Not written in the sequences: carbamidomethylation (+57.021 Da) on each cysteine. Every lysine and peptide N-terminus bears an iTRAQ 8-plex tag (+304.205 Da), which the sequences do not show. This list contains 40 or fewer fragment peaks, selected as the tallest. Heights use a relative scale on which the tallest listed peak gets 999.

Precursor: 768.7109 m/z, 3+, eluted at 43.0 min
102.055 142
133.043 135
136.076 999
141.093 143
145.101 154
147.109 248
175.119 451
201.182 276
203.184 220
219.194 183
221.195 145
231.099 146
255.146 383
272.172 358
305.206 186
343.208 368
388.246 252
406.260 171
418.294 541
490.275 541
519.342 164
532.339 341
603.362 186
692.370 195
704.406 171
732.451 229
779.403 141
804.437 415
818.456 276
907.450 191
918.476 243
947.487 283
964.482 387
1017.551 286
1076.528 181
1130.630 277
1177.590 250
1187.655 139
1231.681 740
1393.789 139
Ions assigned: 175.119 = y1 +R, 272.172 = y2 +P, 343.208 = y3 +A, 490.275 = y4 +F, 603.362 = y5 +I, 704.406 = y6 +T, 818.456 = y7 +N, 947.487 = y8 +E, 1076.528 = y9 +E, 1177.590 = y10 +T, 418.294 = b1 +L, 532.339 = b2 +N, 692.370 = b3 +C, 779.403 = b4 +S, 907.450 = b5 +Q, 964.482 = b6 +G, 255.146 = y2-NH3, 231.099 = int(TE), 102.055 = Imm-E, 133.043 = Imm-C(cam), 136.076 = Imm-Y
Peptide matches:
- LNCSQGYTEENTIFAPR (0.99)
Modifications: only the fixed ones
Molecular formula: C92[13C]7H154N27[15N]O33S
Theoretical neutral mass: 2303.1159 Da
Mass error: -2.2 ppm
Intensity explained: 59%
Backbone bonds with an ion: 16 of 16
Species: Capra hircus
Measured neutral mass: 2303.111 Da
Probably co-isolated: TLVNPANVTFR, charge 2, m/z 768.44; its peaks: 519.342 = b2, 732.451 = b4, 804.437 = y7, 918.476 = y8, 1017.551 = y9, 1130.630 = y10

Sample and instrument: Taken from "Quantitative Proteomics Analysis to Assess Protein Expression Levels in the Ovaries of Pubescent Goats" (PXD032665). In terms of species, the sample is from Capra hircus. Conditions of this sample: strain: Anhui white goat; material: ovary; itraq mix: prepubertal and pubertal ovaries. The protein sample was treated with trypsin for digestion. The peptides were measured on Q Exactive HF.